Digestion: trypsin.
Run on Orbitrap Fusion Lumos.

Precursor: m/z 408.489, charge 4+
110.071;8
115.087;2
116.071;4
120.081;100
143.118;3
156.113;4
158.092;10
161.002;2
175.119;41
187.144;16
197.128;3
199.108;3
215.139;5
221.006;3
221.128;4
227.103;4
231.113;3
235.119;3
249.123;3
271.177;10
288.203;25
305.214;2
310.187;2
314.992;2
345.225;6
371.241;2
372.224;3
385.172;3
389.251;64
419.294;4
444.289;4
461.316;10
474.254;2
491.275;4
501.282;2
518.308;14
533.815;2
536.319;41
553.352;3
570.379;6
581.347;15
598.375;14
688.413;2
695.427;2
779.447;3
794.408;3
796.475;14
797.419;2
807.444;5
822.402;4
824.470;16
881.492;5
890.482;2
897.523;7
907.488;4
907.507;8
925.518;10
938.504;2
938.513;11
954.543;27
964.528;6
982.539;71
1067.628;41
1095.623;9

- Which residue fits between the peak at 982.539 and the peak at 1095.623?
  The separation is 113.084, consistent with leucine or isoleucine (L/I) at residue mass 113.084.

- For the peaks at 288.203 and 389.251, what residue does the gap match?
  The distance between the peaks is 101.048, which fits the residue mass of threonine (T), 101.048.

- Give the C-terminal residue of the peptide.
  Arginine, R.

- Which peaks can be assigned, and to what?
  [(175.12, "y1 +R"), (288.20, "y2 +L"), (389.25, "y3 +T"), (536.32, "y4 +F"), (461.32, "b1 +(tmtpro)-R"), (598.38, "b2 +H"), (695.43, "b3 +P"), (824.47, "b4 +E"), (925.52, "b5 +T"), (982.54, "b6 +G"), (1095.62, "b7 +L"), (158.09, "y1-NH3"), (271.18, "y2-NH3"), (371.24, "y3-H2O"), (372.22, "y3-NH3"), (518.31, "y4-H2O"), (688.41, "y6-H2O"), (581.35, "b2-NH3"), (807.44, "b4-NH3"), (907.51, "b5-H2O"), (964.53, "b6-H2O"), (570.38, "a2"), (796.48, "a4"), (897.52, "a5"), (954.54, "a6"), (1067.63, "a7"), (187.14, "internal TL-CO"), (197.13, "internal TL-H2O"), (199.11, "internal PE-CO"), (215.14, "internal TL"), (221.13, "internal FT-CO"), (227.10, "internal PE"), (231.11, "internal FT-H2O"), (235.12, "internal HP"), (249.12, "internal FT"), (385.17, "internal PETG"), (110.07, "imm H"), (120.08, "imm F"), (305.21, "cleaved tag")]

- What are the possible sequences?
  (tmtpro)-RHPETGLFTLR 0.99

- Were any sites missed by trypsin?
  1: after R1.